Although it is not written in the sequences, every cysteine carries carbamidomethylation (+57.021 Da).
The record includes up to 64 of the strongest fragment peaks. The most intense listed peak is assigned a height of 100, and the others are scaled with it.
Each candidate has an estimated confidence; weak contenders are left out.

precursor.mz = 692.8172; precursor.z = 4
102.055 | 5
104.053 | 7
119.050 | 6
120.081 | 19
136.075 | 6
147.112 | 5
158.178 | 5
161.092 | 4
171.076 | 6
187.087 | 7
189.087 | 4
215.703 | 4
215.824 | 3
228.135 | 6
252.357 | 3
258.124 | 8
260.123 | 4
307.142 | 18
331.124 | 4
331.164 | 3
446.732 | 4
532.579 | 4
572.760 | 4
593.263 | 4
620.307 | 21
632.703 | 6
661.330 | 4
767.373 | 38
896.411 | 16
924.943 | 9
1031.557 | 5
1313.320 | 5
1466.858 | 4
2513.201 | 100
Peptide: TSAAQAIHPGCGFLSENMEFAELCK
How sure: fairly confident
Modified residues: only the fixed ones; Formula: C118H182N32O39S3; Calculated mass: 2767.2404 Da; Mass error: -0.3 ppm; Intensity explained: 44%; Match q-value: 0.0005; From protein: Methylcrotonoyl-CoA carboxylase subunit alpha, mitochondrial (MCCC1, Q96RQ3); Residues: 119-143; Precursor neutral mass: 2767.240 Da
Matched peaks: imm. E = 102.055; imm. M = 104.053; imm. F = 120.081; y1 = 147.112; a2 = 161.092; b2-H2O = 171.076; b2 = 189.087; b3 = 260.123; y2 = 307.142; int(SEN) = 331.124; b4 = 331.164; y5 = 620.307; y6 = 767.373; y7 = 896.411

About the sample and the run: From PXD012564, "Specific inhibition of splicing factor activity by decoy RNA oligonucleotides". Origin (species): Homo sapiens. Recorded for this sample: strain: HEK293; material: nuclear extract; extract: biotinylated RNA oligonucleotide pull-down. Proteins were digested with trypsin. The data come from Q Exactive. Multiply charged fragments may be listed at their singly charged m/z, since the data were charge-deconvoluted.